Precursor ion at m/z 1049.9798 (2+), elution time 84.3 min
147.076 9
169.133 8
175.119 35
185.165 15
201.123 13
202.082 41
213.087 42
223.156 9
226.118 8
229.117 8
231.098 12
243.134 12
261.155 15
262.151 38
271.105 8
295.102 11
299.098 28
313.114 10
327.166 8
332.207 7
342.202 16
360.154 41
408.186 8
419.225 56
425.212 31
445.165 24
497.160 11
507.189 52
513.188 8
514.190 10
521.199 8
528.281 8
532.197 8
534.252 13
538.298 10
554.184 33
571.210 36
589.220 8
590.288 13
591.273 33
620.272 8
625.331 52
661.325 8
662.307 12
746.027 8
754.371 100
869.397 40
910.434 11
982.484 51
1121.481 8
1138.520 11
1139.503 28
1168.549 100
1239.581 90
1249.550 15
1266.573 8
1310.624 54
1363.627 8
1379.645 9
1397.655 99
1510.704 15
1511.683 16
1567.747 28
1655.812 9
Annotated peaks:
175.119 y1 +R
262.151 y2 +S
425.212 y3 +Y
538.298 y4 +L
625.331 y5 +S
754.371 y6 +E
869.397 y7 +D
982.484 y8 +I
1168.549 y10 +GE
1239.581 y11 +A
1310.624 y12 +A
1397.655 y13 +S
1567.747 y15 +GL
445.165 b4
532.197 b5 +S
589.220 b6 +G
408.186 y3-NH3
1379.645 y13-H2O
313.114 b3-H2O
514.190 b5-H2O
571.210 b6-H2O
201.123 internal LS
202.082 internal SN
229.117 internal ID
243.134 internal EI
Matches:
1. (ac)-SSNNSGLSAAGEIDESLYSR (confident)
PTMs: acetylation on the N-terminus; Formula: C85H135N25O37; Theoretical neutral mass: 2097.9451 Da; Cleavages seen: 15 of 19; Measured neutral mass: 2097.945 Da; Residues whose order the peaks leave open: S1-N4, G11-E12

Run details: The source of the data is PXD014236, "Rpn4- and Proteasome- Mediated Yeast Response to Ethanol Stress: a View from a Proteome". Species: Saccharomyces cerevisiae. Sample details: medium: YPD. Peptides were produced with trypsin as the protease. The mass spectrometer was Q Exactive HF.